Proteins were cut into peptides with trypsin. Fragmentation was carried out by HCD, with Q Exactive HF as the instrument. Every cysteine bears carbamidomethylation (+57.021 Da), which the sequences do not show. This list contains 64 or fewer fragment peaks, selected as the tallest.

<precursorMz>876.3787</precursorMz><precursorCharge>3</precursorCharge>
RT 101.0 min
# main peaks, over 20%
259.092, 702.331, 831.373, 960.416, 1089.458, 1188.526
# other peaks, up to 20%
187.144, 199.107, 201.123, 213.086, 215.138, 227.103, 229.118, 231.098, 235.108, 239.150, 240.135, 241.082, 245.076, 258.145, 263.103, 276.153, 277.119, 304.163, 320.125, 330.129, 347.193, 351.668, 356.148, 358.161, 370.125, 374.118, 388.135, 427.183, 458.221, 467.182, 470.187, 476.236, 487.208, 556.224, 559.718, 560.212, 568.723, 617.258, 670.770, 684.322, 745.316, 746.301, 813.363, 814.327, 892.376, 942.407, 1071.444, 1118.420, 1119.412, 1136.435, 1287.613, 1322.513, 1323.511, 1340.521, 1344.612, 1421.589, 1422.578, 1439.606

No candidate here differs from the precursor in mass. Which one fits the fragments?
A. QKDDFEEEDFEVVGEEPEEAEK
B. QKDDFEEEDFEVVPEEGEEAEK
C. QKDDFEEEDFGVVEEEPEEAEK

Answer C: QKDDFEEEDFGVVEEEPEEAEK.

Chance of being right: 99%
Peak assignments: internal EP-CO (199.11) | internal VE-CO (201.12) | internal EP (227.10) | internal VE (229.12) | internal EE-CO (231.10) | b4-H2O^2+ (235.11) | b2-H2O (239.15) | b2-NH3 (240.14) | internal EE-H2O (241.08) | internal ED (245.08) | y2-H2O (258.15) | internal EE (259.09) | internal DF (263.10) | y2 (276.15) | internal FE (277.12) | internal FGV (304.16) | internal DFG (320.13) | internal EEA (330.13) | y3 (347.19) | y6^2+ (351.67) | internal EEP (356.15) | internal VEE (358.16) | internal EEE-H2O (370.13) | internal EED (374.12) | internal EEE (388.14) | internal PEEA (427.18) | y4-H2O (458.22) | b4-NH3 (470.19) | y4 (476.24) | b4 (487.21) | internal PEEAE (556.22) | b9-H2O^2+ (559.72) | b9-NH3^2+ (560.21) | b9^2+ (568.72) | b5-NH3 (617.26) | b11^2+ (670.77) | y6-H2O (684.32) | y6 (702.33) | b6-H2O (745.32) | b6-NH3 (746.30) | y7-H2O (813.36) | y7 (831.37) | b7 (892.38) | y8-H2O (942.41) | y8 (960.42) | y9-H2O (1071.44) | y9 (1089.46) | b9-H2O (1118.42) | b9-NH3 (1119.41) | b9 (1136.44) | y10 (1188.53) | b11-H2O (1322.51) | b11-NH3 (1323.51) | b11 (1340.52) | y12 (1344.61) | b12-H2O (1421.59) | b12-NH3 (1422.58) | b12 (1439.61)